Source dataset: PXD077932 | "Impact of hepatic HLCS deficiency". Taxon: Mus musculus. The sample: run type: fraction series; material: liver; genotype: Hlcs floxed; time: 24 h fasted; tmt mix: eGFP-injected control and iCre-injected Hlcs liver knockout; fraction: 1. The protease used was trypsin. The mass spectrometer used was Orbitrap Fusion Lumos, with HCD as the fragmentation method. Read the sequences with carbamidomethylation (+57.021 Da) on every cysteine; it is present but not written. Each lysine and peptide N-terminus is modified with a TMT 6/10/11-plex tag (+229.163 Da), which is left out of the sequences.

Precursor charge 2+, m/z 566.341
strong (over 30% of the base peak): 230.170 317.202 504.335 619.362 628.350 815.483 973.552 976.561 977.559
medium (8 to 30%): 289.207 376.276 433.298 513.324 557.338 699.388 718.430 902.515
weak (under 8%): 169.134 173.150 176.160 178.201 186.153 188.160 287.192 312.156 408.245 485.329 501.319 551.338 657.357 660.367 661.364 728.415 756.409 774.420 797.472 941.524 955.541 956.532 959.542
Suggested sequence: SPVDAGK (99%)
Theoretical neutral mass: 1130.6701 Da
Explained intensity: 68%
Backbone bonds with an ion: 6 of 6
Protein match: Carboxymethylenebutenolidase homolog (Cmbl, Q8R1G2)
Residues: 37-43
Protein's organism: Mus musculus
Precursor neutral mass: 1130.667 Da
Peak identities: 815.483 -> y6; 504.335 -> y3; 230.170 -> whole tag; 628.350 -> b4; 317.202 -> b1; 619.362 -> y4; 289.207 -> a1; 433.298 -> y2; 557.338 -> prec-H2O²⁺; 376.276 -> y1; 718.430 -> y5; 699.388 -> b5; 513.324 -> b3; 485.329 -> a3; 756.409 -> b6; 312.156 -> int. PVD; 408.245 -> y6²⁺; 728.415 -> a6; 797.472 -> y6-H2O